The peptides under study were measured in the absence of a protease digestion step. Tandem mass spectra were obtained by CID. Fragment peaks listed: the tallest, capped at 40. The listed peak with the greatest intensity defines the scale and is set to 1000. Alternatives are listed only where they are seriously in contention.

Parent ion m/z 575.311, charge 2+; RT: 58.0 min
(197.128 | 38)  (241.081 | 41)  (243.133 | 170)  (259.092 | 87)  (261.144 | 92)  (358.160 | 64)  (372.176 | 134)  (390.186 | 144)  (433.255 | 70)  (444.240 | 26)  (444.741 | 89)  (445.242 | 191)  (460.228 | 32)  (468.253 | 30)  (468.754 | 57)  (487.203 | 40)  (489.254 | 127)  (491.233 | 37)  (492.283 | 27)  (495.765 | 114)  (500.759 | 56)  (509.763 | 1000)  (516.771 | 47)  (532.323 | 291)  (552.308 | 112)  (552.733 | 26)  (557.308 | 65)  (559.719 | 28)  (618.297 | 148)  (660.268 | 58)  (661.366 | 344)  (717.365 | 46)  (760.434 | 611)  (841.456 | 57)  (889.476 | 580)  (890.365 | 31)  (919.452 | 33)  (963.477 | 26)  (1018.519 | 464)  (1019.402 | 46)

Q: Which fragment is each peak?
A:
y2	261.144
y3	390.186
y4	489.254
y5	618.297
y6	717.365
b3	433.255
b4	532.323
b5	661.366
b6	760.434
b7	889.476
b7²⁺	445.242
b8	1018.519
b8²⁺	509.763
y2-H2O	243.133
y3-H2O	372.176
b8-H2O²⁺	500.759
EE-H2O internal	241.081
EE internal	259.092
EVE internal	358.160
EVEE internal	487.203

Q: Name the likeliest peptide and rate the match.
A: RYLVEVEEL
Confidence: very strong, 99%

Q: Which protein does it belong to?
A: p53 and DNA damage-regulated protein 1 (PDRG1, Q9NUG6), residues 11 to 19.

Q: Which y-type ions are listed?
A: y2, y3, y4, y5 and y6.

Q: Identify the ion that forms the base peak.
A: The signal at m/z 509.763 corresponds to b8²⁺, namely the first 8 residues (RYLVEVEE), charge 2+.

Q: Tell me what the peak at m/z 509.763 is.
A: You are looking at b8²⁺ at m/z 509.763, which corresponds to the first 8 residues (RYLVEVEE), charge 2+.